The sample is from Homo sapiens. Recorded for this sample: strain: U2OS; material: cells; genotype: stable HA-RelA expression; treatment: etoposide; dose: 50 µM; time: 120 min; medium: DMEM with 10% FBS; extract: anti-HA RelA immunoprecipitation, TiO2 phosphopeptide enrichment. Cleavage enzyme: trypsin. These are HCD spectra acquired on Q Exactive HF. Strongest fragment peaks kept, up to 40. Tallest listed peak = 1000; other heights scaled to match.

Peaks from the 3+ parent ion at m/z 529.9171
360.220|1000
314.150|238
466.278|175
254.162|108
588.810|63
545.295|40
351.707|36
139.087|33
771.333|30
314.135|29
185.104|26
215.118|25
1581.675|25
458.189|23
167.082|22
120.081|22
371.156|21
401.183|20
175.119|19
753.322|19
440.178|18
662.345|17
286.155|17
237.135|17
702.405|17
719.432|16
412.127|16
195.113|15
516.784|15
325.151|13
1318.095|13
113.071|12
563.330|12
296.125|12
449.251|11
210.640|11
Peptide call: S[+79.9663]PFSGPTDPRPPPR
Confidence: firm
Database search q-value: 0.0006; Protein: Transcription factor p65 (RELA, Q04206); Protein positions: 316-329; Organism: Homo sapiens; Residues whose order the peaks leave open: S1-P2, P6-D8, P9-R10
Fragment annotation:
imm F: 120.08
b2-98: 167.08
y1: 175.12
int. PP: 195.11
y2-18: 254.16
int. PTD-18: 296.13
int. PTD: 314.14
b3-98: 314.15
y6-17^2+: 351.71
y6^2+: 360.22
int. GPTD: 371.16
b4-98: 401.18
b3: 412.13
y4-17: 449.25
y4: 466.28
y9^2+: 516.78
y10^2+: 545.30
y11^2+: 588.81
y12^2+: 662.35
y6-17: 702.41
y6: 719.43
b8-98: 771.33